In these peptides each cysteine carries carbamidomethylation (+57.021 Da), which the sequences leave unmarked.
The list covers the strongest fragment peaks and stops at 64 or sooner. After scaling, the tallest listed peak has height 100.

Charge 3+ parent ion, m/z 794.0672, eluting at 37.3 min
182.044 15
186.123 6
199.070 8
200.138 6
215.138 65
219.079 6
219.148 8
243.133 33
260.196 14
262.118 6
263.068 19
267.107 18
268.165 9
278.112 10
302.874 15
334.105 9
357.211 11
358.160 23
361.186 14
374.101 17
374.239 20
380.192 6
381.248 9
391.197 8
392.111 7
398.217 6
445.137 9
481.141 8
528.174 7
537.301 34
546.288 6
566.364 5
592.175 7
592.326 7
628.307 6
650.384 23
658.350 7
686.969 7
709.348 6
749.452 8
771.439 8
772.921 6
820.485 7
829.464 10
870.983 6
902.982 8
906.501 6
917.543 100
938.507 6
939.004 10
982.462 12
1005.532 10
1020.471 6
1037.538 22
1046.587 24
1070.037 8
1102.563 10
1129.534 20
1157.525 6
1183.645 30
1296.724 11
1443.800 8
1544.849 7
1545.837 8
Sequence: IEDM(+15.99)AM(+15.99)LTFLHEPAVLYNLK (confidence 0.99)
Molecular formula: C108H170N24O32S2; Monoisotopic mass: 2379.1854 Da; Intensity explained: 73%; Bonds covered: 17 of 19; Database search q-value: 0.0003; Precursor neutral mass: 2379.180 Da
Fragment assignments: 215.138 (a2), 219.079 (internal M(+15.99)A), 243.133 (b2), 260.196 (y2), 263.068 (internal DM(+15.99)), 267.107 (internal HE), 268.165 (internal PAV), 278.112 (internal YN), 334.105 (internal DM(+15.99)A), 357.211 (y3-NH3), 358.160 (b3), 374.101 (internal EDM(+15.99)-H2O), 374.239 (y3), 380.192 (internal LHE), 381.248 (internal PAVL), 391.197 (internal LYN), 392.111 (internal EDM(+15.99)), 398.217 (internal FLH), 481.141 (internal DM(+15.99)AM(+15.99)), 537.301 (y4), 592.326 (y10++), 650.384 (y5), 658.350 (internal PAVLYN), 749.452 (y6), 772.921 (y13++), 820.485 (y7), 829.464 (y14++), 870.983 (y15-CH4SO++), 902.982 (y15++), 906.501 (y16-CH4SO++), 917.543 (y8), 938.507 (y16++), 939.004 (y16++ M+1), 1020.471 (b9-CH4SO), 1046.587 (y9), 1183.645 (y10), 1296.724 (y11), 1443.800 (y12), 1544.849 (y13)

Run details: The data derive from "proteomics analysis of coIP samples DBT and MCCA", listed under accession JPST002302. organism=Mus musculus. Sample conditions: genotype: wild type; treatment: IgG control pull-down. Proteins were digested with trypsin. Fragmentation by HCD; spectra measured on Q Exactive.